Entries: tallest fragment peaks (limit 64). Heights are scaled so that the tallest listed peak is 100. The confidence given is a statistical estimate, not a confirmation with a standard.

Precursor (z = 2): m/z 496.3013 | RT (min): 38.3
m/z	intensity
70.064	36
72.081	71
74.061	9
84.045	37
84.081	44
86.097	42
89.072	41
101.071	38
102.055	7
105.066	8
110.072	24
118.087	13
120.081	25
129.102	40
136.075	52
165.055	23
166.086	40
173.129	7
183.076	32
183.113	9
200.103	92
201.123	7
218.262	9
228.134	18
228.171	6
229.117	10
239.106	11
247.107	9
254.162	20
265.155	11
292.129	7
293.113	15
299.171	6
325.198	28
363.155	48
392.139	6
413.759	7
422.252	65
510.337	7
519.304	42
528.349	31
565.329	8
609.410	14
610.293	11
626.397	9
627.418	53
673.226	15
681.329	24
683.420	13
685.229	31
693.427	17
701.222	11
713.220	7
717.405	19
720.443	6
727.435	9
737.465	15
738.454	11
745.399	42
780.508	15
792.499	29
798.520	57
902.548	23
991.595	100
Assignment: AQVKKATVF
Conf.: 99%
Lower-ranked matches: none found
Bonds covered: 6 of 8
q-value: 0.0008
Protein: Acylglycerol kinase, mitochondrial (AGK, Q53H12)
Position in protein: 58-66
Species: Homo sapiens
Order not fixed by the main ion series: A1-Q2, K5-A6
Ions assigned: prec (991.60); b2 (200.10); immonium V (72.08); immonium K-NH3 (84.08); y1 (166.09); immonium Q (101.07); immonium Q-NH3 (84.05); b2-NH3 (183.08); y7 (792.50); immonium F (120.08); y8-H2O (902.55); y6 (693.43); y2 (265.16); b7 (727.44); b6 (626.40); immonium T (74.06); y5 (565.33); b8++ (413.76); b3 (299.17)

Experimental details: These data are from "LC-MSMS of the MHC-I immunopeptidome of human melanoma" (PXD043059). Species: Homo sapiens. No enzymatic digestion preceded the measurement of these peptides. Which instrument? orbitrap.